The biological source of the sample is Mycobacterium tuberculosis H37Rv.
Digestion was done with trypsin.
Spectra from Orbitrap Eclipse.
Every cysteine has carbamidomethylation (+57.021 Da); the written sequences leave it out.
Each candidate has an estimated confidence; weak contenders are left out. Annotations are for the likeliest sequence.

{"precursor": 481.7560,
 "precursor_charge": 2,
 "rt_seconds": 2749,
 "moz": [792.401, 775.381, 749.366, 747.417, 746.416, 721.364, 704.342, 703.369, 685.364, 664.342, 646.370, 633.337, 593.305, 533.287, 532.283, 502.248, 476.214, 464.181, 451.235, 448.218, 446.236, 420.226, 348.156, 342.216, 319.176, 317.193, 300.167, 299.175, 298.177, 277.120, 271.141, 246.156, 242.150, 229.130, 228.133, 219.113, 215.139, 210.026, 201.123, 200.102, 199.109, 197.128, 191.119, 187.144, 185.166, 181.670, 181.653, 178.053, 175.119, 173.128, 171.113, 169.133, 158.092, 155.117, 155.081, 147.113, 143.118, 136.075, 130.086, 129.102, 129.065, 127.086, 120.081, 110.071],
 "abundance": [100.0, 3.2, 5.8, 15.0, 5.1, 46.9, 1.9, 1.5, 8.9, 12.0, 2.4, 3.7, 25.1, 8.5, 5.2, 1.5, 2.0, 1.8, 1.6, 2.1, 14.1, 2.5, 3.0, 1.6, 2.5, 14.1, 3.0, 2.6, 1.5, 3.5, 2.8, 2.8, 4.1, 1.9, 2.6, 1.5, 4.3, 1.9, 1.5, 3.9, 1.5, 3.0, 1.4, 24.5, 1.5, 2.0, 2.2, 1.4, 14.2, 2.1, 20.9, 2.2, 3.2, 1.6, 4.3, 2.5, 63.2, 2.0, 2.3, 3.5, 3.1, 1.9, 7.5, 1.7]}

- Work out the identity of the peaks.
  792.401 y8, 143.118 a2, 721.364 y7, 593.305 y5, 171.113 b2, 175.119 y1, 317.193 y3, 446.236 y4, 664.342 y6, 120.081 imm(F), 242.150 b3, 200.102 internal AGA, 277.120 internal FE, 158.092 y1-NH3, 775.381 y8-NH3, 129.065 internal AG, 300.167 y3-NH3, 348.156 internal AFE, 246.156 y2, 228.133 internal VAG, 299.175 b4, 229.130 y2-NH3, 704.342 y7-NH3, 219.113 internal AF, 191.119 internal AF-CO

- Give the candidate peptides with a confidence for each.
  AVAGAFEAAR (99%)

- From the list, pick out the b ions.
  b2, b3 and b4.